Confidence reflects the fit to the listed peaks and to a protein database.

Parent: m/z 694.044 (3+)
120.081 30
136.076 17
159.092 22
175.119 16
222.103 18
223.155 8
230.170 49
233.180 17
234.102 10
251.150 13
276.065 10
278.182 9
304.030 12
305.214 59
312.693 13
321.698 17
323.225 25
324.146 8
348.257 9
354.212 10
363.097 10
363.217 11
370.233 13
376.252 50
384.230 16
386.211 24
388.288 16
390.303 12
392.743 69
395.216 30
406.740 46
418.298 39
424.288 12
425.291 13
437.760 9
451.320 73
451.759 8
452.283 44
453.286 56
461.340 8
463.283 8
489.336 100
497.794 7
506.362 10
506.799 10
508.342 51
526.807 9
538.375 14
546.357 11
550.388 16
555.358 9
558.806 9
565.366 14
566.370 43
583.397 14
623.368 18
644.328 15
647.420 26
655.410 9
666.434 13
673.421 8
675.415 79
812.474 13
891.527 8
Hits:
#1 [+304.2071]-ALWHLSC[+57.0215]DVADGK[+304.2071] | 99%
Modifications: a TMTpro tag on the N-terminus, carbamidomethylation on C7 and a TMTpro tag on K13
Elemental formula: C80[13C]14H148N20[15N]4O26S
Explained intensity: 42%
From protein: Glycogen debranching enzyme (Agl, A6HVA9)
Position in protein: 253-265
Neutral mass: 2079.110 Da
Order not shown by the fragments: C7-D8, V9-A10
Annotation:
imm. W: 159.092
cleaved tag: 305.214
a1: 348.257
internal SC[+57.0215]D: 363.097
b1: 376.252
b4++: 406.740
y1: 451.320
a2: 461.340
b5++: 463.283
b2: 489.336
b6-H2O++: 497.794
b6++: 506.799
y2: 508.342
y3: 623.368
b8++: 644.328
a3: 647.420
b3: 675.415
b4: 812.474

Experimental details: In terms of species, the sample is from Rattus norvegicus. Sample conditions: strain: Wistar (RjHan:WI), male; material: liver; fraction: 1. Digestion protease: trypsin. MS2 spectra: HCD, acquired on Q Exactive HF.